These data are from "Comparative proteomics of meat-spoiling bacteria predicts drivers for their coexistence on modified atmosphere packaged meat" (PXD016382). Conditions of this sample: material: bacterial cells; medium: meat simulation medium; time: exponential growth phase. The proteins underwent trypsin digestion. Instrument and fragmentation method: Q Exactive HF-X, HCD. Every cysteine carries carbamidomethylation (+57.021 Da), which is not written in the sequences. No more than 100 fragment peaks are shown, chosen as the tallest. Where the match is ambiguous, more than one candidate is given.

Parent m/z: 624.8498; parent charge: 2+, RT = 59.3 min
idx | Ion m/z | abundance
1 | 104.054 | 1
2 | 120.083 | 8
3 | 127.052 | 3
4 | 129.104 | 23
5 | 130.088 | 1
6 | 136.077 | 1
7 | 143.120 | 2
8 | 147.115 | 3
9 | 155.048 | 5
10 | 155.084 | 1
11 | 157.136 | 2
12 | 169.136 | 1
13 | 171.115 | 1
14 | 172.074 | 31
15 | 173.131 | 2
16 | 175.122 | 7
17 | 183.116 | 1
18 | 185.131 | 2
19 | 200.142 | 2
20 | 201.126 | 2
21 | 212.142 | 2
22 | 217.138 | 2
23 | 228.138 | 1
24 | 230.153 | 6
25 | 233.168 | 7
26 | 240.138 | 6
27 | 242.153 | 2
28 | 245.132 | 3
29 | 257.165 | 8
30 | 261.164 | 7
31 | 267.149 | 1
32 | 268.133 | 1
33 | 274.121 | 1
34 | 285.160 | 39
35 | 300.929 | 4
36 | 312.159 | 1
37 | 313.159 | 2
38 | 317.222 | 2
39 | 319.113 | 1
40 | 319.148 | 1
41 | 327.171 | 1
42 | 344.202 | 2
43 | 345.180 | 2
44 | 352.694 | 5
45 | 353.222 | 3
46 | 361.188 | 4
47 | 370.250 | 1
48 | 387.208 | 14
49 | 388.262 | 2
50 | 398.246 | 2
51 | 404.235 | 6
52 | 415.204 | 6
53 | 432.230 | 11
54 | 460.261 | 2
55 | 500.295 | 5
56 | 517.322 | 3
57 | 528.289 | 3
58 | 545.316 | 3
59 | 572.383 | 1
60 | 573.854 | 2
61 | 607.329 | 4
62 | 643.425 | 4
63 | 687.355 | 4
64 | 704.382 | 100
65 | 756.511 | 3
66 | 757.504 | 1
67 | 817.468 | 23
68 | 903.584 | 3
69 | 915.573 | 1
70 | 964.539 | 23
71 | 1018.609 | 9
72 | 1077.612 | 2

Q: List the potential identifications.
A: GNLFIPFVGER
Assignment confidence: secure
Runners-up: none

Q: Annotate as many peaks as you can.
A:
704.382	y6
285.160	b3
172.074	b2
817.468	y7
964.539	y8
432.230	b4
120.083	Imm-F
257.165	a3
261.164	int(LF)
233.168	int(LF-CO)
175.122	y1
404.235	a4
415.204	b4-NH3
352.694	y6^2
155.048	b2-NH3
687.355	y6-NH3
607.329	y5
361.188	y3
545.316	b5
245.132	int(PF)
517.322	a5
528.289	b5-NH3
460.261	y4
344.202	int(PFV)
217.138	int(PF-CO)
200.142	int(NL-CO)
268.133	b3-NH3
267.149	b3-H2O
228.138	int(NL)